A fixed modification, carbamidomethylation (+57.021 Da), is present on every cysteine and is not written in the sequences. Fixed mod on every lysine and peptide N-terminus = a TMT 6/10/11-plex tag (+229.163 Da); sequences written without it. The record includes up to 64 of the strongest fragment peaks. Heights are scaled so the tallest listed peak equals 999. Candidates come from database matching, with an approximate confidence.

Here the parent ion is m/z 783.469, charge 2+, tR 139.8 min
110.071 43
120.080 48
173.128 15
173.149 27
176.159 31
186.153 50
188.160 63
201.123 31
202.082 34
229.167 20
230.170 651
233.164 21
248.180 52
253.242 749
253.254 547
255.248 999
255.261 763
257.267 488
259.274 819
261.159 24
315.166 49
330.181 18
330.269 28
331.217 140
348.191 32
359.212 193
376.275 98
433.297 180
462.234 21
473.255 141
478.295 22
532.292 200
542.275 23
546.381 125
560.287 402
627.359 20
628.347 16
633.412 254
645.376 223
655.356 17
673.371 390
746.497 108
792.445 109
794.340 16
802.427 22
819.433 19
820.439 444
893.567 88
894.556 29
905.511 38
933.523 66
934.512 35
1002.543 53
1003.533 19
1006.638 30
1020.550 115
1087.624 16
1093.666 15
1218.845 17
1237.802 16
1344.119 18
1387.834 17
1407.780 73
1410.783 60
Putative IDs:
1. ENSLFISLGK - 99%
Molecular formula: C66[13C]8H122N14[15N]2O20 | Bond coverage: 9 of 9 | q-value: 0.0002 | Species: Mytilus galloprovincialis
Explained peaks: 120.080 Imm-F | 230.170 tag ion | 315.166 int(NSL) | 330.181 int(SLF-H2O) | 331.217 a1 | 348.191 int(SLF) | 359.212 b1 | 376.275 y1 | 433.297 y2 | 462.234 int(NSLF) | 473.255 b2 | 532.292 a3 | 542.275 b3-H2O | 546.381 y3 | 560.287 b3 | 633.412 y4 | 645.376 a4 | 655.356 b4-H2O | 673.371 b4 | 746.497 y5 | 792.445 a5 | 802.427 b5-H2O | 820.439 b5 | 893.567 y6 | 933.523 b6 | 1002.543 b7-H2O | 1003.533 b7-NH3 | 1020.550 b7

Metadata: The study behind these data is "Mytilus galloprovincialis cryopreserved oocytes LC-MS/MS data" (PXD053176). In terms of species, the sample is from Mytilus galloprovincialis. Proteolysis: trypsin. The peptides were measured on LTQ Orbitrap Elite.